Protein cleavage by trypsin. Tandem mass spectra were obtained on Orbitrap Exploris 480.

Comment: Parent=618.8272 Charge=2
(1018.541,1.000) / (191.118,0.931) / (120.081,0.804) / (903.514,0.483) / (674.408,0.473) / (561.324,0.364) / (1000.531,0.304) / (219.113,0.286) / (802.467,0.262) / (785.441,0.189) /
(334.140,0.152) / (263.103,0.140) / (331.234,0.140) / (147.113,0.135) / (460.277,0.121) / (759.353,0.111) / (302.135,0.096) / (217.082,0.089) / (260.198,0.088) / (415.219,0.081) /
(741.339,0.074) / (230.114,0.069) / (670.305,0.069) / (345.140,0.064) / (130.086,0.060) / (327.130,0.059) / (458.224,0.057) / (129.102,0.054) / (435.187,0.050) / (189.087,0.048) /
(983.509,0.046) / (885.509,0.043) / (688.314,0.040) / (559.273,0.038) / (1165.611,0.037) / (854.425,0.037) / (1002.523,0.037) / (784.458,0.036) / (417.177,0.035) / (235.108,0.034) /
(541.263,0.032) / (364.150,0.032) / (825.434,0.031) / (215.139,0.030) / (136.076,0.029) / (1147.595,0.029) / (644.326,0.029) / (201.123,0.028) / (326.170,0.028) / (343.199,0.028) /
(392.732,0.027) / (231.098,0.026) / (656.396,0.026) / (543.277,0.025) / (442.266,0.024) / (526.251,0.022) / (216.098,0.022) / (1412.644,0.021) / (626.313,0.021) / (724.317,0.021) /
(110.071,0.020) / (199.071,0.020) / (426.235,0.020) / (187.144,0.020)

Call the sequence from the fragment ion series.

Taking the precursor at m/z 618.8272 with its charge of 2+, we get a neutral mass of 1235.640 Da.

Beginning at water plus a proton (19.018), read the y ions from the C-terminus:
y1 147.113: +128.095 = K
y2 260.198: +113.085 = L/I
y3 331.234: +71.036 = A
y4 460.277: +129.043 = E
y5 561.324: +101.047 = T
y6 674.408: +113.084 = L/I
y7 802.467: +128.059 = Q
y8 903.514: +101.047 = T
y9 1018.541: +115.027 = D
y10 1165.611: +147.070 = F
From the last y ion up to MH+: 71.04 = A

Take a proton (1.007) as the start and read the b series from the N-terminus:
b2 219.113: +218.106 = a gap that could be A + F
b3 334.140: +115.027 = D
b4 435.187: +101.047 = T

The peptide that matches is AFDTQLTEALK, with a calculated mass of 1235.640 Da. Note that the steps do not separate L from I.

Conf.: 99%
Identified fragments: F immonium at 120.081, y1-H2O at 129.102, y1-NH3 at 130.086, y1 at 147.113, internal-LT-CO at 187.144, internal-DT-CO at 189.087, a2 at 191.118, internal-DT-H2O at 199.071, internal-LT at 215.139, internal-DT at 217.082, b2 at 219.113, internal-TQ at 230.114, internal-TE at 231.098, internal-FD-CO at 235.108, y2 at 260.198, internal-FD at 263.103, internal-TEA at 302.135, internal-DTQ-H2O at 327.130, y3 at 331.234, b3 at 334.140, internal-TQL at 343.199, internal-DTQ at 345.140, internal-FDT at 364.150, y7-H2O++ at 392.732, internal-LTEA at 415.219, b4-H2O at 417.177, b4 at 435.187, y4-H2O at 442.266, internal-DTQL at 458.224, y4 at 460.277, y5 at 561.324, y6-H2O at 656.396, y6 at 674.408, y7-H2O at 784.458, y7-NH3 at 785.441, y7 at 802.467, y8-H2O at 885.509, y8 at 903.514, y9-H2O at 1000.531, y9 at 1018.541, y10-H2O at 1147.595, y10 at 1165.611